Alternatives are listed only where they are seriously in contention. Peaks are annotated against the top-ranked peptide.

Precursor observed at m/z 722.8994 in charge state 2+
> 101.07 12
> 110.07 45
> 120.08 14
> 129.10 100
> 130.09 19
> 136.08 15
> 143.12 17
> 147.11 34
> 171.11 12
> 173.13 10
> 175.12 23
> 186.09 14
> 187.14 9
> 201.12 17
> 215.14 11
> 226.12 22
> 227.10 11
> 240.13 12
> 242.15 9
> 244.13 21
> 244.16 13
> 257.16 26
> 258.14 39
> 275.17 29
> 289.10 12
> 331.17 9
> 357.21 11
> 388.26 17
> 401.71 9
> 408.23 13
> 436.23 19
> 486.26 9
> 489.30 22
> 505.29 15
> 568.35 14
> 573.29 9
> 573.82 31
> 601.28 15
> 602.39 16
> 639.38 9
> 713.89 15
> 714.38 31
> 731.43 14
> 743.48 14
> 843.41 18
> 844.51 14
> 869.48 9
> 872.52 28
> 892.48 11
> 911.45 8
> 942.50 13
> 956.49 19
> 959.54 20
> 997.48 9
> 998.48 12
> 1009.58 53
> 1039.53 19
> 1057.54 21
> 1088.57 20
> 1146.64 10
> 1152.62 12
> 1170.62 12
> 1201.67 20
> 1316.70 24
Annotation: y1 (147.11), y2 (275.17), y3 (388.26), y4 (489.30), y5 (602.39), y6 (731.43), y7 (844.51), y8 (959.54), y10 (1201.67), y11 (1316.70), b2 (244.13), b3 (357.21), b4 (486.26), b5 (601.28), b7 (843.41), b8 (956.49), b9 (1057.54), b10 (1170.62), y1-18 (129.10), y1-17 (130.09), y2-18 (257.16), y2-17 (258.14), y8-17 (942.50), b2-18 (226.12), b2-17 (227.10), b9-18 (1039.53), b10-18 (1152.62), a5 (573.29), p-18^2 (713.89), p-17^2 (714.38), internal LT-28 (187.14), internal LT (215.14), internal IQ (242.15), imm Q (101.07)
Ranked matches:
1. KDLEDLELTIQK | 99%
Formula: C63H109N15O23
Calculated monoisotopic mass: 1443.7821 Da
Bonds covered: 11 of 11
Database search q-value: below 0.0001
Stretches of unproven order: none

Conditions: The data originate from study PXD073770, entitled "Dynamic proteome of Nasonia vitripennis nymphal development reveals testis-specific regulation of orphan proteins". The sample originates from Nasonia vitripennis. Enzyme: trypsin. These spectra were measured on Q Exactive HF.